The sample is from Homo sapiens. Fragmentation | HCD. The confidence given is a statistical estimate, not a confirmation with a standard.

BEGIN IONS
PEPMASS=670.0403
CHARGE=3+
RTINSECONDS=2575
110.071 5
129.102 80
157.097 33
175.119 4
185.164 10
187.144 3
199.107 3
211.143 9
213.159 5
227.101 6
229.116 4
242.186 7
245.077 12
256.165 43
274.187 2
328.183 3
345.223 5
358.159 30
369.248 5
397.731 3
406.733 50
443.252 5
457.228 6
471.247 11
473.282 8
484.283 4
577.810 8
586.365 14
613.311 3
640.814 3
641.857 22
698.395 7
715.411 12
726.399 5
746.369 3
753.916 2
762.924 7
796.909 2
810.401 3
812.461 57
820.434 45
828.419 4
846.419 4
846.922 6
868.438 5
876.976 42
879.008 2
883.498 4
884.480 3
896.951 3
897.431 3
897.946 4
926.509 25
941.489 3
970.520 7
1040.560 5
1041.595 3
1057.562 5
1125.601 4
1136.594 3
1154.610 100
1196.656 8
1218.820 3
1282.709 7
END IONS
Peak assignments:
129.102	a2
157.097	b2
175.119	y1
185.164	internal-VL-CO
199.107	internal-PE-CO
213.159	internal-VL
227.101	internal-PE
229.116	internal-LD
242.186	internal-IK
245.077	internal-DE
256.165	b3
274.187	y2
328.183	internal-VLD
345.223	y3
358.159	internal-LDE
369.248	b4
397.731	y7-H2O++
406.733	y7++
457.228	internal-VLDE
471.247	internal-LDEI
473.282	y4
577.810	y11++
586.365	y5
613.311	b6
641.857	y12++
698.395	y13++
715.411	y6
726.399	b7
753.916	y14-H2O++
762.924	y14++
812.461	y7
820.434	y15++
876.976	y16++
883.498	y8
926.509	y17++
970.520	y9
1057.562	y10
1125.601	b11
1136.594	y11-H2O
1154.610	y11
1196.656	b12
1282.709	y12
Likeliest peptide: GVVLDEIKPSSAPELQAVR
Confidence: 99%
Modifications: none | Molecular formula: C88H150N24O29 | Calculated monoisotopic mass: 2007.1001 Da | Precursor mass error: -0.5 ppm | Share of listed intensity explained: 90% | From protein: Coatomer subunit epsilon (COPE, O14579) | Residues: 67-85 | Protein's organism: Homo sapiens